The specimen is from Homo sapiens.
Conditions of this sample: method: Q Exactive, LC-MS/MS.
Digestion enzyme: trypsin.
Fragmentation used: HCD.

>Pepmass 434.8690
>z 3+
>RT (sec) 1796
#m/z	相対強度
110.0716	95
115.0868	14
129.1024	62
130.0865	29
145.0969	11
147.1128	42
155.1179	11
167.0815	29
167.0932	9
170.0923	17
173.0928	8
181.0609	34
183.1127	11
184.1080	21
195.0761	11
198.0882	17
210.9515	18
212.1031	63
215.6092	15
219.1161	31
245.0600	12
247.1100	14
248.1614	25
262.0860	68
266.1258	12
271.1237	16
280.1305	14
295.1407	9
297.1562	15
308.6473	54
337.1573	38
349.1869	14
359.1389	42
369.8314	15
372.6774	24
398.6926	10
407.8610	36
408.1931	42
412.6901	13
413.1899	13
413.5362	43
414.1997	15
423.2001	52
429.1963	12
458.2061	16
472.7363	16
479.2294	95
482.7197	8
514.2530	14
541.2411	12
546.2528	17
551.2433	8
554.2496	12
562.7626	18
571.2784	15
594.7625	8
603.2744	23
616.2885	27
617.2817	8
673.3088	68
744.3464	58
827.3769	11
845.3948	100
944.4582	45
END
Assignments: imm H at 110.0716 | y1-H2O at 129.1024 | y1-NH3 at 130.0865 | TA-CO internal at 145.0969 | y1 at 147.1128 | TA internal at 173.0928 | a2 at 184.1080 | b2-NH3 at 195.0761 | b2 at 212.1031 | M(ox)V-CO internal at 219.1161 | M(ox)V internal at 247.1100 | y2 at 248.1614 | NM(ox) internal at 262.0860 | AGH internal at 266.1258 | b3-CH4SO at 295.1407 | y5(2+) at 308.6473 | y6(2+) at 337.1573 | b3 at 359.1389 | y7(2+) at 372.6774 | y3 at 408.1931 | b8(2+) at 412.6901 | b8(2+) isotope at 413.1899 | precursor-CH4SO(3+) at 413.5362 | y8-H2O(2+) at 414.1997 | y8(2+) at 423.2001 | precursor-NH3(3+) at 429.1963 | b4 at 458.2061 | y9(2+) at 472.7363 | y4 at 479.2294 | y10-CH4SO(2+) at 514.2530 | b5-H2O at 541.2411 | y10(2+) at 546.2528 | y11-CH4SO(2+) at 571.2784 | y11-NH3(2+) at 594.7625 | y11(2+) at 603.2744 | y5 at 616.2885 | y6 at 673.3088 | y7 at 744.3464 | y8-H2O at 827.3769 | y8 at 845.3948 | y9 at 944.4582
Best candidate: PNM(ox)VTAGHAC(cam)TK - 99%
Modifications: oxidation on M3 and carbamidomethylation on C10 | Formula: C52H87N17O18S2 | Calculated monoisotopic mass: 1301.5856 Da | Precursor error: -0.4 ppm | Cleavages seen: 11 of 11 | Source protein: Fructose-bisphosphate aldolase B (ALDOB, P05062) | Protein positions: 231-242